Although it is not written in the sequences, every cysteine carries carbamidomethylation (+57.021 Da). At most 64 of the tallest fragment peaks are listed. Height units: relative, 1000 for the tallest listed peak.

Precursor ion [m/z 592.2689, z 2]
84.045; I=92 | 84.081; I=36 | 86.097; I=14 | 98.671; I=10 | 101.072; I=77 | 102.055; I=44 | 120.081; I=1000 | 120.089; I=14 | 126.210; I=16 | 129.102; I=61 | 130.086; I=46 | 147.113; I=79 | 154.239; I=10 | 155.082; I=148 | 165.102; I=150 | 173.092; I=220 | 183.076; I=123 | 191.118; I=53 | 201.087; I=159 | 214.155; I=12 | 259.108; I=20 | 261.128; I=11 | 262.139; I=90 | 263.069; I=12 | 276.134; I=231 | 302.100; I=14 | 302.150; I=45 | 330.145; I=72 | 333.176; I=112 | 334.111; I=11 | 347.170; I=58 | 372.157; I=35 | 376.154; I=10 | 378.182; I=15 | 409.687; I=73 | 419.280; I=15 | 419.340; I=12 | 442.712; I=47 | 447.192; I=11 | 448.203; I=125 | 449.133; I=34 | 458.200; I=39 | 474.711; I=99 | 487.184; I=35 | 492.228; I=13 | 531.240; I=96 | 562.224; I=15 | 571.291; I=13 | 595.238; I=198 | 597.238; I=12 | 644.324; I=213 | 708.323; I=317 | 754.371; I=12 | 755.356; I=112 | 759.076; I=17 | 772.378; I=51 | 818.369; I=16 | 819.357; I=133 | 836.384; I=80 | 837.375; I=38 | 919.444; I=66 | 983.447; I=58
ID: EAFQLM[+15.9949]DADK, probability 99%
Molecular formula: C50H78N12O19S | Monoisotopic mass: 1182.5227 Da | Precursor error: +0.5 ppm | Matched intensity: 81% | Cleavages seen: 8 of 9 | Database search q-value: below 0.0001 | Order taken from the database: E1-A2
Explained peaks:
  84.05 immonium E-H2O
  84.08 immonium K-NH3
  86.10 immonium L/I
  101.07 immonium Q
  102.06 a1
  120.08 immonium F
  129.10 y1-H2O
  130.09 y1-NH3
  147.11 y1
  173.09 a2
  183.08 b2-H2O
  201.09 b2
  261.13 LM[+15.9949] internal
  262.14 y2
  263.07 M[+15.9949]D internal
  276.13 FQ internal
  302.10 DAD internal
  330.15 b3-H2O
  333.18 y3
  347.17 AFQ internal
  376.15 LM[+15.9949]D internal
  409.69 y7-H2O++
  447.19 LM[+15.9949]DA internal
  448.20 y4
  449.13 M[+15.9949]DAD internal
  458.20 b4-H2O
  492.23 y8++
  531.24 y5-CH4SO
  571.29 b5-H2O
  595.24 y5
  644.32 y6-CH4SO
  708.32 y6
  772.38 y7-CH4SO
  818.37 y7-H2O
  819.36 y7-NH3
  836.38 y7
  919.44 y8-CH4SO
  983.45 y8

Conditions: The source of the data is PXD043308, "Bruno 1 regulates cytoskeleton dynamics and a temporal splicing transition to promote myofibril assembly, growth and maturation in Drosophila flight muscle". Organism of origin: Drosophila melanogaster. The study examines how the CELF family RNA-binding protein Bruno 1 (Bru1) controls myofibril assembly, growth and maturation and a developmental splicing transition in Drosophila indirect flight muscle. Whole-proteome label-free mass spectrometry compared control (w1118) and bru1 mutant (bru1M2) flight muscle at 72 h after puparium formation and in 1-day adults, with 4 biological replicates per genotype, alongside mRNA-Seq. Digestion protease: trypsin. Spectra were acquired by HCD fragmentation; the instrument was Q Exactive HF.